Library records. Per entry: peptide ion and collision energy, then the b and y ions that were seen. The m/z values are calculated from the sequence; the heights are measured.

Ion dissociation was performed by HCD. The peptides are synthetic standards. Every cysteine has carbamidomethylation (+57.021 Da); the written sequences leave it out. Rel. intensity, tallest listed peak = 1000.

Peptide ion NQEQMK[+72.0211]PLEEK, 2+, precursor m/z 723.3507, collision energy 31
147.11(1000) [y(1)]
243.11(530) [b(2)]
276.16(170) [y(2)]
308.17(4) [y(5)^2+]
372.15(233) [b(3)]
405.20(132) [y(3)]
408.23(10) [y(6)^2+]
416.19(35) [b(6)^2+]
473.75(2) [y(7)^2+]
500.21(67) [b(4)]
518.28(48) [y(4)]
602.30(38) [y(9)^2+]
615.33(995) [y(5)]
631.25(53) [b(5)]
650.30(4) [b(10)^2+]
666.33(51) [y(10)^2+]
815.45(244) [y(6)]
831.37(25) [b(6)]
946.49(211) [y(7)]
1074.55(111) [y(8)]
1203.59(450) [y(9)]
1331.65(7) [y(10)]

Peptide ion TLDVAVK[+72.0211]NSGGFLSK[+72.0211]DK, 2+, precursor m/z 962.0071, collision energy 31
147.11(854) [y(1)]
215.14(608) [b(2)]
262.14(213) [y(2)]
330.17(1000) [b(3)]
429.23(431) [b(4)]
462.26(340) [y(3)]
500.27(354) [b(5)]
549.29(474) [y(4)]
599.34(49) [b(6)]
662.37(107) [y(5)]
731.38(42) [b(14)^2+]
799.46(48) [b(7)]
809.44(154) [y(6)]
831.44(67) [b(15)^2+]
866.46(218) [y(7)]
913.50(149) [b(8)]
923.48(111) [y(8)]
1000.53(101) [b(9)]
1010.52(139) [y(9)]
1124.56(115) [y(10)]

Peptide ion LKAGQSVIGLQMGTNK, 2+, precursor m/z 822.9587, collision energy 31
147.11(150) [y(1)]
261.16(234) [y(2)]
362.20(153) [y(3)]
419.22(436) [y(4)]
481.26(53) [y(9)^2+]
550.27(480) [y(5)]
642.36(18) [b(13)^2+]
678.32(276) [y(6)]
791.41(225) [y(7)]
848.43(1000) [y(8)]
961.51(544) [y(9)]
1060.58(186) [y(10)]

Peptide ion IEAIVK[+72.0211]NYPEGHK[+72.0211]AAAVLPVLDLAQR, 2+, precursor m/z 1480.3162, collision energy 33
175.12(313) [y(1)]
243.13(287) [b(2)]
303.18(139) [y(2)]
314.17(834) [b(3)]
427.26(342) [b(4)]
487.30(899) [y(4)]
526.32(100) [b(5)]
602.33(142) [y(5)]
715.41(173) [y(6)]
911.53(1000) [y(8)]
979.05(164) [y(18)^2+]
1003.55(107) [b(8)]
1024.61(555) [y(9)]
1123.68(139) [y(10)]
1194.72(261) [y(11)]
1265.76(254) [y(12)]
1336.79(403) [y(13)]
1536.91(284) [y(14)]
1730.99(125) [y(16)]
1957.09(329) [y(18)]

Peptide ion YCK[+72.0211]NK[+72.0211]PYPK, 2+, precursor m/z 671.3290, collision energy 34
147.11(132) [y(1)]
244.17(1000) [y(2)]
407.23(118) [y(3)]
504.28(636) [y(4)]
509.78(22) [y(7)^2+]
704.40(232) [y(5)]
818.44(428) [y(6)]
1018.56(664) [y(7)]

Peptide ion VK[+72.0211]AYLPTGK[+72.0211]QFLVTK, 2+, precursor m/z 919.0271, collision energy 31
147.11(232) [y(1)]
248.16(140) [y(2)]
300.19(682) [b(2)]
347.23(105) [y(3)]
371.23(1000) [b(3)]
460.31(75) [y(4)]
534.29(176) [b(4)]
607.38(119) [y(5)]
647.38(108) [b(5)]
652.38(24) [y(11)^2+]
735.44(91) [y(6)]
902.50(426) [b(8)]
935.56(10) [y(7)]
992.58(17) [y(8)]
1093.63(37) [y(9)]
1190.68(780) [y(10)]
1303.76(119) [y(11)]
1537.86(221) [y(13)]
1737.98(13) [y(14)]

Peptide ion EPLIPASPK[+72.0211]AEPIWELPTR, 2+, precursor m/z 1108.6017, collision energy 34
175.12(151) [y(1)]
227.10(126) [b(2)]
340.19(361) [b(3)]
373.22(204) [y(3)]
453.27(164) [b(4)]
486.30(281) [y(4)]
615.35(42) [y(5)]
754.91(97) [y(12)^2+]
801.43(110) [y(6)]
801.43(110) [b(14)^2+]
1011.56(695) [y(8)]
1140.60(172) [y(9)]
1211.64(271) [y(10)]
1411.76(64) [y(11)]
1508.81(477) [y(12)]
1595.84(91) [y(13)]
1666.88(64) [y(14)]
1763.93(1000) [y(15)]

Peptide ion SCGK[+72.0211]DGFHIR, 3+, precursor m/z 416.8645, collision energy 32
175.12(512) [y(1)]
213.13(195) [y(3)^2+]
286.67(67) [y(4)^2+]
288.20(333) [y(2)]
305.09(191) [b(3)]
315.18(194) [y(5)^2+]
372.69(344) [y(6)^2+]
425.26(239) [y(3)]
472.75(196) [y(7)^2+]
501.26(323) [y(8)^2+]
572.33(95) [y(4)]
629.35(187) [y(5)]
744.38(1000) [y(6)]
944.49(35) [y(7)]
1001.52(5) [y(8)]

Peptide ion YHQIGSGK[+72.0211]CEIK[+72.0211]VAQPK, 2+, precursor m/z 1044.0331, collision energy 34
147.11(76) [y(1)]
244.17(621) [y(2)]
301.13(1000) [b(2)]
372.22(71) [y(3)]
429.19(796) [b(3)]
443.26(169) [y(4)]
542.27(143) [b(4)]
542.33(100) [y(5)]
599.29(60) [b(5)]
686.33(32) [b(6)]
742.45(159) [y(6)]
855.53(36) [y(7)]
943.46(75) [b(8)]
984.57(54) [y(8)]
1401.74(58) [y(11)]
1545.79(97) [y(13)]

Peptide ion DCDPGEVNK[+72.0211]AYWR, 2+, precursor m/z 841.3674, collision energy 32
175.12(671) [y(1)]
361.20(391) [y(2)]
455.23(66) [y(6)^2+]
524.26(305) [y(3)]
595.30(473) [y(4)]
646.33(1000) [y(10)^2+]
783.85(74) [y(12)^2+]
795.41(264) [y(5)]
909.46(488) [y(6)]
1008.53(775) [y(7)]
1137.57(253) [y(8)]
1194.59(302) [y(9)]
1291.64(876) [y(10)]
1406.67(138) [y(11)]

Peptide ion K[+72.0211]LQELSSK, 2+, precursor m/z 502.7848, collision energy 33
147.11(235) [y(1)]
234.14(301) [y(2)]
314.21(329) [b(2)]
321.18(520) [y(3)]
434.26(347) [y(4)]
442.27(153) [b(3)]
563.30(401) [y(5)]
571.31(130) [b(4)]
684.39(16) [b(5)]
691.36(1000) [y(6)]
804.45(699) [y(7)]

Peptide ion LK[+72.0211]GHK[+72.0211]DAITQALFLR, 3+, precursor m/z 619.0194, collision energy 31
175.12(543) [y(1)]
218.14(13) [y(3)^2+]
274.68(42) [y(4)^2+]
288.20(188) [y(2)]
314.21(192) [b(2)]
354.71(19) [b(5)^2+]
371.23(35) [b(3)]
412.22(547) [b(6)^2+]
424.75(87) [y(7)^2+]
435.27(462) [y(3)]
447.74(572) [b(7)^2+]
504.28(165) [b(8)^2+]
508.29(134) [b(4)]
548.36(554) [y(4)]
554.80(112) [b(9)^2+]
654.35(51) [b(11)^2+]
674.39(9) [y(11)^2+]
708.40(65) [b(5)]
747.45(519) [y(6)]
771.43(40) [y(13)^2+]
823.43(182) [b(6)]
848.50(1000) [y(7)]
871.48(75) [y(14)^2+]
894.47(709) [b(7)]
961.58(81) [y(8)]
1007.55(296) [b(8)]
1032.62(34) [y(9)]
1108.60(94) [b(9)]
1147.65(18) [y(10)]
1236.66(16) [b(10)]
1307.70(6) [b(11)]

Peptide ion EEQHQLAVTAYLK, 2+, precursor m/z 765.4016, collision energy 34
147.11(1000) [y(1)]
259.09(89) [b(2)]
260.20(944) [y(2)]
387.15(167) [b(3)]
418.70(70) [b(7)^2+]
423.26(418) [y(3)]
468.23(85) [b(8)^2+]
494.30(343) [y(4)]
518.76(133) [b(9)^2+]
524.21(330) [b(4)]
554.28(42) [b(10)^2+]
572.33(394) [y(10)^2+]
595.34(438) [y(5)]
636.36(52) [y(11)^2+]
652.27(565) [b(5)]
694.41(240) [y(6)]
765.35(971) [b(6)]
765.45(456) [y(7)]
836.39(563) [b(7)]
878.53(680) [y(8)]
935.46(437) [b(8)]
1006.59(610) [y(9)]
1036.51(132) [b(9)]
1107.54(326) [b(10)]
1143.65(349) [y(10)]
1270.61(257) [b(11)]
1383.69(53) [b(12)]

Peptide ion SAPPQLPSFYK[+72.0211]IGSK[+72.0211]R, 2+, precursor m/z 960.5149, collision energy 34
175.12(184) [y(1)]
256.13(29) [b(3)]
519.29(61) [y(4)]
594.32(27) [b(6)]
632.37(55) [y(5)]
663.86(28) [y(10)^2+]
832.49(43) [y(6)]
832.95(36) [y(13)^2+]
881.48(725) [y(14)^2+]
995.55(38) [y(7)]
1142.62(40) [y(8)]
1229.65(46) [y(9)]
1326.71(1000) [y(10)]
1439.79(144) [y(11)]
1567.85(57) [y(12)]
1664.90(154) [y(13)]